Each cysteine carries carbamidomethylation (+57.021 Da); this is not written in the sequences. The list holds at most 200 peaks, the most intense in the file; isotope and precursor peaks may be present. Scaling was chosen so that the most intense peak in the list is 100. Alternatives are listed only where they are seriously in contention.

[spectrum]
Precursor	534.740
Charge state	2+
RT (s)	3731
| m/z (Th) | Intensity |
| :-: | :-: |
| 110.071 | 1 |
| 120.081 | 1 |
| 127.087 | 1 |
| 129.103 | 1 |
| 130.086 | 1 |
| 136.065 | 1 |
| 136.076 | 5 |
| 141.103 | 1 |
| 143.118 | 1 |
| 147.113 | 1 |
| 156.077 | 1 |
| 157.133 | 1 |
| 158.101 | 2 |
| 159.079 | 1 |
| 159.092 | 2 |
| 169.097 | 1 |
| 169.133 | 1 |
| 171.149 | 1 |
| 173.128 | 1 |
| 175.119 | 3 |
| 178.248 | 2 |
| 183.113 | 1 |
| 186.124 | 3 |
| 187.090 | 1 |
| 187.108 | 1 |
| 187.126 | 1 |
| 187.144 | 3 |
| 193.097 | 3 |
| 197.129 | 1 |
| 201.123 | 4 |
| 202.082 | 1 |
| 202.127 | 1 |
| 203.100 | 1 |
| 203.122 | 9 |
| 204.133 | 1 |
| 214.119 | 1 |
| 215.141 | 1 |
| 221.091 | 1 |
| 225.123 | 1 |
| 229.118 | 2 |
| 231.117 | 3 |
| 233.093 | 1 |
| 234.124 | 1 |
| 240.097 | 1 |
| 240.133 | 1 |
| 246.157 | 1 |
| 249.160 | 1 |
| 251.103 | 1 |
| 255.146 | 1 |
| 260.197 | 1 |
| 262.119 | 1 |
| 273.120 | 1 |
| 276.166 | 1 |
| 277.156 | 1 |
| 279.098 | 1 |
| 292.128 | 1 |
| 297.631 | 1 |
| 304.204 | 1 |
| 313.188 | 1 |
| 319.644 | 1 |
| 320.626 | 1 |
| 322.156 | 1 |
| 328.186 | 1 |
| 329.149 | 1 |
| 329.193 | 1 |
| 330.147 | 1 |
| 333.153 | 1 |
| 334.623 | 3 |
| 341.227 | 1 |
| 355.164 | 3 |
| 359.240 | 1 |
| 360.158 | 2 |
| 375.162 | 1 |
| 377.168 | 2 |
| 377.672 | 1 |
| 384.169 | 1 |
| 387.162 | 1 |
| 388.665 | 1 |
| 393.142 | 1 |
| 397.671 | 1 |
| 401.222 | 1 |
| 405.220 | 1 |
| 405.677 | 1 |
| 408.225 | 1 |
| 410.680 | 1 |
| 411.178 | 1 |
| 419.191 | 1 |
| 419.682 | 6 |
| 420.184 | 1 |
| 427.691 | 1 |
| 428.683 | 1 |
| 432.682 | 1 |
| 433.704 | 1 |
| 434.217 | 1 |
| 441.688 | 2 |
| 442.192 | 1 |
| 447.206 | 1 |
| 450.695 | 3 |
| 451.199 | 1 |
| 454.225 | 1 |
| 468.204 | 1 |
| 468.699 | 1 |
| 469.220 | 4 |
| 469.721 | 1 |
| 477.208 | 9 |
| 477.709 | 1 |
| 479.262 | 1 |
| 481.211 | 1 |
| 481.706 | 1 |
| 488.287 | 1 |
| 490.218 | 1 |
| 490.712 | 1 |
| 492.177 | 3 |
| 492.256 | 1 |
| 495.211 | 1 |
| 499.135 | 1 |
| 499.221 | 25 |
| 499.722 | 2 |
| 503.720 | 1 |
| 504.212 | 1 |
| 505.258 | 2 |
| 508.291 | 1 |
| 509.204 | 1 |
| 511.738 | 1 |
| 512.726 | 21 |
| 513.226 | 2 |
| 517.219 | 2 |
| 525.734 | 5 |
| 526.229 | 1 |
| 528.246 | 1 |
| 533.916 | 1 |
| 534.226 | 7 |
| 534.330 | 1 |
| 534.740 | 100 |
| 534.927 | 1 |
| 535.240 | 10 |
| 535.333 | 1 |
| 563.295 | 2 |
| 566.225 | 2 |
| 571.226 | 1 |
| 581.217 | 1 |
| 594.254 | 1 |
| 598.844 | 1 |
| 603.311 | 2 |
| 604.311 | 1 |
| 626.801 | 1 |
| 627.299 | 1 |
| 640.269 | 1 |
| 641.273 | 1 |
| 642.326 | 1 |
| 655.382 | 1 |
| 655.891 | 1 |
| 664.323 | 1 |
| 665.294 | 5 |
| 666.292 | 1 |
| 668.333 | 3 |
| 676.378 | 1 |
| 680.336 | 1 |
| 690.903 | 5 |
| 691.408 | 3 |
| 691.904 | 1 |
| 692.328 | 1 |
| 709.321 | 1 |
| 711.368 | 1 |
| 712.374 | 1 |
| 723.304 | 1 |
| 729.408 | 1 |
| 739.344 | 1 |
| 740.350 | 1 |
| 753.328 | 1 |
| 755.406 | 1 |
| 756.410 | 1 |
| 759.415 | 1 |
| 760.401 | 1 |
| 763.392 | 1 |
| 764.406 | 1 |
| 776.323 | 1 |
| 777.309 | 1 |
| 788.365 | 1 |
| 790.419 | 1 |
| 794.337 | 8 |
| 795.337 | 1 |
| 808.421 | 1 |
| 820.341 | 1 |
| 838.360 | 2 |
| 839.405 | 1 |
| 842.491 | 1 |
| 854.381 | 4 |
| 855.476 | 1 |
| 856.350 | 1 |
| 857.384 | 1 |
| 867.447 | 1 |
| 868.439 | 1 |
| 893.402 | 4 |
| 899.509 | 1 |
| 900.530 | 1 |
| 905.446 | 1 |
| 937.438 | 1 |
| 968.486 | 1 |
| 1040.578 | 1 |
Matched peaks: 175.119 y1, 709.321 y5, 355.164 y5++, 838.360 y6, 419.682 y6++, 937.438 y7, 469.220 y7++, 231.117 b2, 360.158 b3, 820.341 y6-H2O, 410.680 y6-H2O++, 203.122 a2, 525.734 prec-H2O++, 526.229 prec-NH3++, 534.740 prec++, 136.076 imm Y, 411.178 y6-H2O++ isotope, 420.184 y6++ isotope, 469.721 y7++ isotope, 535.240 prec++ isotope
ID: MVEQYDQR
Probability: 0.55
Precursor neutral mass: 1067.465 Da

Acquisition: Sample from Moorella thermoacetica ATCC 39073. Recorded for this sample: strain: ATCC 39073. Enzymatic digestion was performed using trypsin. Acquisition details: instrument Orbitrap Fusion Lumos, fragmentation HCD.